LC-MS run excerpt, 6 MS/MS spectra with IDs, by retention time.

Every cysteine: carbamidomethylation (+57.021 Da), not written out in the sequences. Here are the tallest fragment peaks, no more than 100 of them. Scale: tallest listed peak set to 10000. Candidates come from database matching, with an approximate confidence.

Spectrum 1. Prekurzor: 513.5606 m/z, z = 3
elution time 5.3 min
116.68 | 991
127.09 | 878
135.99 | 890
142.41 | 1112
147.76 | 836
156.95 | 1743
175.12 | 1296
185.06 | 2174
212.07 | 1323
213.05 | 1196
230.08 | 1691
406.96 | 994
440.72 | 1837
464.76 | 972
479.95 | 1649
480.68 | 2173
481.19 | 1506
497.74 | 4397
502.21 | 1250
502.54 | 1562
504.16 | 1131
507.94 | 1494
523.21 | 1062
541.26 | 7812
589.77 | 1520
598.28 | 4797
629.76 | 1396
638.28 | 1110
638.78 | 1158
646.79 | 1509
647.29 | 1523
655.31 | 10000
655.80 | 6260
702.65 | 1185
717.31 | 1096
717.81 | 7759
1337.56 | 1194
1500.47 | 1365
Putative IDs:
* DNNNSNNR[Methyl]GSYNR 0.99
Modified residues: methylation on R8
Backbone bonds with an ion: 6 of 12
Organism: Homo sapiens
Order taken from the database: D1-N2, N7-N12
Peak assignments: y1+ 175.12 | b2-H2O+ 212.07 | b2-NH3+ 213.05 | b2+ 230.08 | y7++ 440.72 | y8++ 497.74 | y9++ 541.26 | y10-NH3++ 589.77 | y10++ 598.28 | y11-NH3++ 646.79 | y11-NH3++ isotope 647.29

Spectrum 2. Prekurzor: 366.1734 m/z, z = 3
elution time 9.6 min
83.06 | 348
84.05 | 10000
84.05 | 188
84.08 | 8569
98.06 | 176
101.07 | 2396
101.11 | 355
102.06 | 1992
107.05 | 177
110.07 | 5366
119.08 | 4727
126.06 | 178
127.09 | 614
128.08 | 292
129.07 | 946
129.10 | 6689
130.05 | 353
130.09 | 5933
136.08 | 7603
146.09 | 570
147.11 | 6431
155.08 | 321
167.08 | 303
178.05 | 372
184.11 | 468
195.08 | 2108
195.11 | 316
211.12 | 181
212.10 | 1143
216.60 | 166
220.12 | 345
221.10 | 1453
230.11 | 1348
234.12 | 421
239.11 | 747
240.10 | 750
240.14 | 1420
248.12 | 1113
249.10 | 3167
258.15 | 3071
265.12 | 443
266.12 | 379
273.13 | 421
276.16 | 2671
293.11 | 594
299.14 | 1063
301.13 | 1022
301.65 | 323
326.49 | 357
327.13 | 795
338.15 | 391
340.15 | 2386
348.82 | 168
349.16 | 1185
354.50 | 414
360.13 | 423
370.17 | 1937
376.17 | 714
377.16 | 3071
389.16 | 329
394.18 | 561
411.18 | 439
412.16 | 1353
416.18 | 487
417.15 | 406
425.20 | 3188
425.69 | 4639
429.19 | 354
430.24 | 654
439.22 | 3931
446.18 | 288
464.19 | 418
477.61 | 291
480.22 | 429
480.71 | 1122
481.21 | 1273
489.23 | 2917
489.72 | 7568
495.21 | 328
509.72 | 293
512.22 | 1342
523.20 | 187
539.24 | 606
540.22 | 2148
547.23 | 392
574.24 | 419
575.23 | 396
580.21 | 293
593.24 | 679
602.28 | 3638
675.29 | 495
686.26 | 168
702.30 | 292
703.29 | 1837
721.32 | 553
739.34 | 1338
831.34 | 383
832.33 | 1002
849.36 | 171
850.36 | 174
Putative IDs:
* TQQHYYEK 0.99
Modified residues: none
Backbone bonds with an ion: 6 of 7
Order taken from the database: T1-Q2
Peak assignments: Imm-E-H2O 84.05 | Imm-K-NH3 84.08 | Imm-Q 101.07 | Imm-K 101.11 | Imm-E 102.06 | Imm-H 110.07 | y1-H2O+ 129.10 | y1-NH3+ 130.09 | Imm-Y 136.08 | y1+ 147.11 | b2-H2O+ 212.10 | b2+ 230.11 | b4-H2O++ 239.11 | y2-H2O+ 258.15 | internal YE-CO 265.12 | internal QH 266.12 | internal HY-CO 273.13 | y2+ 276.16 | internal YE 293.11 | internal YY-CO 299.14 | internal HY 301.13 | y4++ 301.65 | internal YY 327.13 | y5++ 370.17 | internal QQH 394.18 | b6++ 411.18 | y6-H2O++ 425.20 | y6-NH3++ 425.69 | internal QHY 429.19 | y3+ 439.22 | internal HYY 464.19 | y7-H2O++ 489.23 | y7-NH3++ 489.72 | internal HYYE 593.24 | y4+ 602.28 | y5+ 739.34

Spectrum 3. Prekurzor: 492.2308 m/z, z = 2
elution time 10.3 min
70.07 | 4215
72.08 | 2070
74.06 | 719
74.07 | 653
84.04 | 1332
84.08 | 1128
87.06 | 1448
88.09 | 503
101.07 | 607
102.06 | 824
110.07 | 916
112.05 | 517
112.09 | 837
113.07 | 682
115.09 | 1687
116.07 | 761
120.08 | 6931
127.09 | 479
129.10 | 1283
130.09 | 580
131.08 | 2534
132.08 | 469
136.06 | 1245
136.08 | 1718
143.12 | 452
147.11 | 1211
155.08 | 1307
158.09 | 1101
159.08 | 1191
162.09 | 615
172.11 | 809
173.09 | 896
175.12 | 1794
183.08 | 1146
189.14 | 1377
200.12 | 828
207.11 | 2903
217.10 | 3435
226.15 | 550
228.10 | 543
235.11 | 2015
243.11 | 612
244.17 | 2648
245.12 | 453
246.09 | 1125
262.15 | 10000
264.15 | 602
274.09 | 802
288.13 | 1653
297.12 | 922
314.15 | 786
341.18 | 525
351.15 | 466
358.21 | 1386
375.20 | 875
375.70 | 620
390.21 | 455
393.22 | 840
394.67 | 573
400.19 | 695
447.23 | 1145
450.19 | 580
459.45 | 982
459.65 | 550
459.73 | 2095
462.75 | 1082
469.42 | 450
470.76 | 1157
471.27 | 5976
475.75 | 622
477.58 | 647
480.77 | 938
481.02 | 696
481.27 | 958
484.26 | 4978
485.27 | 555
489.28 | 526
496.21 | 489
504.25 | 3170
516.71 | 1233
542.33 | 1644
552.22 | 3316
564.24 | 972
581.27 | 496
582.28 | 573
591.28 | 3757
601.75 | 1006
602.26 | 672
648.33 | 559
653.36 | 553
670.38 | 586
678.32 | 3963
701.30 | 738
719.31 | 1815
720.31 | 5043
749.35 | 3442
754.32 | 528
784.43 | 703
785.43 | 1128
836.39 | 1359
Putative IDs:
* FSASSGGGGSR[Methyl] 0.99
Modified residues: methylation on R11
Backbone bonds with an ion: 8 of 10
Organism: Homo sapiens
Order taken from the database: G8-S10
Peak assignments: Imm-F 120.08 | y1-NH3+ 172.11 | y1+ 189.14 | a2+ 207.11 | b2-H2O+ 217.10 | b2+ 235.11 | b3-H2O+ 288.13 | y4+ 390.21 | y5+ 447.23 | y6+ 504.25 | y7+ 591.28 | y8+ 678.32 | y9+ 749.35 | y10+ 836.39

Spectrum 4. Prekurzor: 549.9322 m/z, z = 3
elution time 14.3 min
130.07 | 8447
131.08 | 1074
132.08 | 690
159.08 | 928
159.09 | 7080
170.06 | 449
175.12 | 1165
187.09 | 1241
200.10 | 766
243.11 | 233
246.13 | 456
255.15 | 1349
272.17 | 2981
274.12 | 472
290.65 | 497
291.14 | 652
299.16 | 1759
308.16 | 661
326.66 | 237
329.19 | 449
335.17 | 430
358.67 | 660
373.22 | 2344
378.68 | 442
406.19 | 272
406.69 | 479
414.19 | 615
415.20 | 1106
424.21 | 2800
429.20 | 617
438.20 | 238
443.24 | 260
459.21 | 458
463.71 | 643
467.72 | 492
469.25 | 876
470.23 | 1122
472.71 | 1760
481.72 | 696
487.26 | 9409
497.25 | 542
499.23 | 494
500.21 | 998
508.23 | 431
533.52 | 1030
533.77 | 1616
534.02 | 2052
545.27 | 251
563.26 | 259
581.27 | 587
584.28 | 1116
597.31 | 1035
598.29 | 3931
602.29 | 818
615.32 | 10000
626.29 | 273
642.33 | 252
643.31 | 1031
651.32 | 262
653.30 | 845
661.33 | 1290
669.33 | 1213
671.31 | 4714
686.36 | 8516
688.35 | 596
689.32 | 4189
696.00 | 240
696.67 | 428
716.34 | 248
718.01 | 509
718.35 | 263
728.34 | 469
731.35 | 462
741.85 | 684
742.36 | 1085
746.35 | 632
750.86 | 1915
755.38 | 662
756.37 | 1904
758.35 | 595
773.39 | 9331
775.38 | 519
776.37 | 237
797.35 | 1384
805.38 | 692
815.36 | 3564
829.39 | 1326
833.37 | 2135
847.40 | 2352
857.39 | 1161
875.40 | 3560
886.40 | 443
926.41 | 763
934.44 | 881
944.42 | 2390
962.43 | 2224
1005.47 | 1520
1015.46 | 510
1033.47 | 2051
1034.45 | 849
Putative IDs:
* EGTR[Methyl]GSSWSAQNTPR 0.99
Modified residues: methylation on R4
Backbone bonds with an ion: 9 of 14
Organism: Homo sapiens
Order taken from the database: E1-S6
Peak assignments: a2+ 159.08 | Imm-W 159.09 | y1+ 175.12 | internal AQ 200.10 | internal QN 243.11 | internal SW-CO 246.13 | y2-NH3+ 255.15 | y2+ 272.17 | internal SW 274.12 | y5-H2O++ 299.16 | y5++ 308.16 | internal GTR[Methyl] 329.19 | y6-NH3++ 335.17 | y3+ 373.22 | y7-NH3++ 378.68 | b8-H2O++ 429.20 | b8++ 438.20 | y4-H2O+ 469.25 | y4-NH3+ 470.23 | b9-H2O++ 472.71 | b9++ 481.72 | y4+ 487.26 | b5-H2O+ 497.25 | b10-H2O++ 508.23 | b11++ 581.27 | b6-H2O+ 584.28 | y5-H2O+ 597.31 | y5-NH3+ 598.29 | b6+ 602.29 | y5+ 615.32 | a7+ 661.33 | y6-NH3+ 669.33 | b7-H2O+ 671.31 | y6+ 686.36 | b7+ 689.32 | y7-H2O+ 755.38 | y7-NH3+ 756.37 | y7+ 773.39 | a8+ 847.40 | b8-H2O+ 857.39 | b8+ 875.40 | a9+ 934.44 | b9-H2O+ 944.42 | b9+ 962.43 | a10+ 1005.47 | b10-H2O+ 1015.46 | b10+ 1033.47

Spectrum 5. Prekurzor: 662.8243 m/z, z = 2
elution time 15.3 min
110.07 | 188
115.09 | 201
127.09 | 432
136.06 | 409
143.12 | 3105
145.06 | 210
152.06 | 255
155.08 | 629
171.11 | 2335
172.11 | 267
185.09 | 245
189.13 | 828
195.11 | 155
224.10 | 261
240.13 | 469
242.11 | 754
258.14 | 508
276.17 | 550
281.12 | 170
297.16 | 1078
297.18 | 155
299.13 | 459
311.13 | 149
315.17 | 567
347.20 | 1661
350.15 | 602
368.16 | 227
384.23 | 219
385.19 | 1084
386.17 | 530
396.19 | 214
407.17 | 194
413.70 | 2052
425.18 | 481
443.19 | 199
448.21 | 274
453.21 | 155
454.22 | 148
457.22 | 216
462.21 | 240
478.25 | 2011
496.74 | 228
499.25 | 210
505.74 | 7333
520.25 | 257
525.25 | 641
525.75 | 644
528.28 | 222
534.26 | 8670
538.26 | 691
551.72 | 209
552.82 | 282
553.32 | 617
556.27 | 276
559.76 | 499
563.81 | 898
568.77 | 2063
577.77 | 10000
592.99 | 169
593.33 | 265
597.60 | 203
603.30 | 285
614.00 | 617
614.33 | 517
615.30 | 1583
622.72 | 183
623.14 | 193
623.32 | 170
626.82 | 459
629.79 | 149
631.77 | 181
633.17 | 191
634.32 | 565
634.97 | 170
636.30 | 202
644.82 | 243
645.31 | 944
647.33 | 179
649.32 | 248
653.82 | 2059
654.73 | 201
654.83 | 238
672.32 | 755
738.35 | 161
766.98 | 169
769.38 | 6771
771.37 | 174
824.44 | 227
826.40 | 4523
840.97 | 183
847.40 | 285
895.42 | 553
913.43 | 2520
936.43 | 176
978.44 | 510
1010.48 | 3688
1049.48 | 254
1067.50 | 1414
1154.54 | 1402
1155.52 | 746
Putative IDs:
* GLSGPSGPGHMASR[Methyl] 0.99
Modified residues: methylation on R14
Backbone bonds with an ion: 13 of 13
Organism: Homo sapiens
Order taken from the database: none
Peak assignments: Imm-H 110.07 | internal GP-CO 127.09 | a2+ 143.12 | internal SG 145.06 | internal GP 155.08 | b2+ 171.11 | y1-NH3+ 172.11 | internal PS 185.09 | y1+ 189.13 | internal SGP-H2O 224.10 | b3-H2O+ 240.13 | internal SGP 242.11 | b3+ 258.14 | y2+ 276.17 | b4-H2O+ 297.16 | internal GPSG 299.13 | b4+ 315.17 | y3+ 347.20 | y7++ 385.19 | internal PSGPG 396.19 | y8++ 413.70 | y9-H2O++ 448.21 | y9++ 457.22 | y4+ 478.25 | y10-H2O++ 496.74 | b6+ 499.25 | y10++ 505.74 | y11-NH3++ 525.75 | a7+ 528.28 | y11++ 534.26 | b7-H2O+ 538.26 | b7+ 556.27 | b13-H2O++ 559.76 | b13++ 568.77 | y12++ 577.77 | y5+ 615.30 | y13++ 634.32 | precursor-H2O++ 653.82 | y6+ 672.32 | y7+ 769.38 | y8+ 826.40 | b10+ 847.40 | y9-H2O+ 895.42 | y9+ 913.43 | y10+ 1010.48 | b12+ 1049.48 | y11+ 1067.50 | y12+ 1154.54

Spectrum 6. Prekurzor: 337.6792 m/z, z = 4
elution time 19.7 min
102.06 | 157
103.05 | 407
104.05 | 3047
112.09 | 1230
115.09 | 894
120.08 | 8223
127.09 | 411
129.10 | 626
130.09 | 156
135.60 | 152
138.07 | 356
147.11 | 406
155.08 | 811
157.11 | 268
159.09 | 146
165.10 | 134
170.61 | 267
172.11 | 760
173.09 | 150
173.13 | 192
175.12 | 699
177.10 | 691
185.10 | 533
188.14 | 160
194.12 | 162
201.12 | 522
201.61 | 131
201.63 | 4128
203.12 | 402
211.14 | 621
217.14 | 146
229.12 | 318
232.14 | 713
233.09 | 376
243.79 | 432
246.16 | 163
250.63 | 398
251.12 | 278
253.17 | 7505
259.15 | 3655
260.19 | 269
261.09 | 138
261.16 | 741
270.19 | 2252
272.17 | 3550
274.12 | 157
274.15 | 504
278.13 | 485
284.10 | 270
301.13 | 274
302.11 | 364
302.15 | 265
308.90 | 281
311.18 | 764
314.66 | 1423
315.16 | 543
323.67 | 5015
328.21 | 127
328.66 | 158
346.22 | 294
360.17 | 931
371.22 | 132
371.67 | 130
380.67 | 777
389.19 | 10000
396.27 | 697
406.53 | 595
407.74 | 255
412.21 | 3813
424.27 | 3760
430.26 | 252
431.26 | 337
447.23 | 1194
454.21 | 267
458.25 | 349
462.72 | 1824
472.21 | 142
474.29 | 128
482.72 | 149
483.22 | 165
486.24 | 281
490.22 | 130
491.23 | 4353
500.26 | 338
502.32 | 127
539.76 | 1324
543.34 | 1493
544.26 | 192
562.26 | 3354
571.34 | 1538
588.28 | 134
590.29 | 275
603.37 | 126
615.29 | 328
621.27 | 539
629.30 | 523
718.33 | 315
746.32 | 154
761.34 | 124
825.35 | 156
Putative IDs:
* LRPGFMEDR[Methyl]GR 0.98
Modified residues: methylation on R9
Backbone bonds with an ion: 10 of 10
Organism: Homo sapiens
Order taken from the database: none
Peak assignments: Imm-E 102.06 | Imm-M 104.05 | Imm-R-NH3 112.09 | Imm-F 120.08 | b2-NH3++ 127.09 | b2++ 135.60 | internal PG 155.08 | y1-H2O+ 157.11 | y1+ 175.12 | y3++ 201.63 | y2+ 232.14 | internal ME-CO 233.09 | y4-NH3++ 250.63 | b2-NH3+ 253.17 | y4++ 259.15 | internal ME 261.09 | b2+ 270.19 | internal PGF 302.15 | internal RPG 311.18 | y5-H2O++ 314.66 | y5++ 323.67 | y9+++ 360.17 | y6-NH3++ 380.67 | y6++ 389.19 | a4+ 396.27 | y10+++ 412.21 | b4+ 424.27 | y7-NH3++ 454.21 | internal RPGF 458.25 | y7++ 462.72 | internal EDR[Methyl]G 472.21 | y8-NH3++ 482.72 | y8-NH3++ isotope 483.22 | y8++ 491.23 | y4-NH3+ 500.26 | y9++ 539.76 | a5+ 543.34 | b5+ 571.34 | y5-NH3+ 629.30

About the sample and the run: The specimen is from Homo sapiens. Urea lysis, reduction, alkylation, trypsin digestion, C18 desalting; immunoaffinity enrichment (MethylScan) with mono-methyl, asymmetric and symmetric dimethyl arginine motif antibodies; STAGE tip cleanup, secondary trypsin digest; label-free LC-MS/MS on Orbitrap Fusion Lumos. The protein sample was treated with trypsin for digestion. Fragmented using HCD.